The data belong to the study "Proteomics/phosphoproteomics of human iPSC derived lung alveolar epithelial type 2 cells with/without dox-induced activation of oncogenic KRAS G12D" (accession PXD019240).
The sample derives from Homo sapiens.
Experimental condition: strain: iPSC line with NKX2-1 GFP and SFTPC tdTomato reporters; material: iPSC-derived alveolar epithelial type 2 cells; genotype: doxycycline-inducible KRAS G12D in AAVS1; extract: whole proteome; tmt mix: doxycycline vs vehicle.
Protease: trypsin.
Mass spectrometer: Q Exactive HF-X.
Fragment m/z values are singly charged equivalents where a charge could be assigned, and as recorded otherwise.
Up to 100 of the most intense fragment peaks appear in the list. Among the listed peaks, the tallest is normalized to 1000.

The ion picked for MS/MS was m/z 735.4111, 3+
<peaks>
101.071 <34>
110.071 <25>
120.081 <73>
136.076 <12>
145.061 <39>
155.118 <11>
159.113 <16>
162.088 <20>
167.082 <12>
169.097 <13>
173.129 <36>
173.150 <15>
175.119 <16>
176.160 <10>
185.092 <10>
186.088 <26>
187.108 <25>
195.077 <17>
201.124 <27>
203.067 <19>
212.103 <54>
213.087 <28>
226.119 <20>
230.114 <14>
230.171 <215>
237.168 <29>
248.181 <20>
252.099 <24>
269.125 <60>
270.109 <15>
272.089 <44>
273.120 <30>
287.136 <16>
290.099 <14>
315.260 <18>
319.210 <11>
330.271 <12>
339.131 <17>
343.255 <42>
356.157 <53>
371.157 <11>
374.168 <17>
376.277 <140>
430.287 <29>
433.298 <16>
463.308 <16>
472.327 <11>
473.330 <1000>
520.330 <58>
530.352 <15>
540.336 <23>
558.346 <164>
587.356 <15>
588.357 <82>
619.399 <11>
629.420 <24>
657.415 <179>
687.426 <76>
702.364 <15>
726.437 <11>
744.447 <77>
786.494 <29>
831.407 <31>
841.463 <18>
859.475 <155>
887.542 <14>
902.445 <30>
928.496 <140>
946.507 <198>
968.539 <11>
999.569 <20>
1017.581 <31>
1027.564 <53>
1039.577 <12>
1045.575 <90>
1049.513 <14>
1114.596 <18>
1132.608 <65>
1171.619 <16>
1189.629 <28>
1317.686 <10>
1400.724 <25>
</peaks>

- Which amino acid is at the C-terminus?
  Lysine, symbol K.

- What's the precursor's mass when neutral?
  2203.211 Da; that is (m/z − 1.00728) times 3.

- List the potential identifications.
  [+229.1629]-LSQVSDSVSGQTVVDPK[+229.1629] 99%

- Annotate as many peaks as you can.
  y(2) = 473.33; whole tag = 230.17; b(7) = 946.51; b(4) = 657.42; b(3) = 558.35; b(6) = 859.48; y(1) = 376.28; b(7)-H2O = 928.50; b(8) = 1045.58; y(3) = 588.36; b(5) = 744.45; y(4) = 687.43; b(9) = 1132.61; internal-GQT-H2O = 269.13; internal-QT-H2O = 212.10; b(8)-H2O = 1027.56; internal-SDS-H2O = 272.09; b(1) = 343.26; internal-SG = 145.06; internal-TV-CO = 173.13; imm(Q) = 101.07; a(8) = 1017.58; internal-SGQ = 273.12; b(2) = 430.29; y(5) = 786.49; y(2)++ = 237.17; b(10) = 1189.63; internal-DP = 213.09; internal-TV = 201.12; internal-GQ = 186.09; b(12)-H2O = 1400.72; internal-VS = 187.11; a(4) = 629.42; b(3)-H2O = 540.34; internal-SD = 203.07; a(1) = 315.26; b(6)-H2O = 841.46; b(9)-H2O = 1114.60; internal-SGQT = 374.17; internal-VS-CO = 159.11; internal-GQT = 287.14; b(10)-H2O = 1171.62; a(3) = 530.35; y(6) = 887.54; internal-SDS = 290.10; internal-QT = 230.11; internal-VS-H2O = 169.10; b(5)-H2O = 726.44; internal-DP-CO = 185.09; b(11) = 1317.69

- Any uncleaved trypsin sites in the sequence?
  Missed cleavages: none.

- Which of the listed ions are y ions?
  y1, y2, y3, y4, y5 and y6.

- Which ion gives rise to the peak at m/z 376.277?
  m/z 376.277 = y(1); the last residue (K), charge 1+.

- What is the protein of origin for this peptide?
  Pre-mRNA-processing factor 6 (PRPF6, O94906), residues 255 to 271.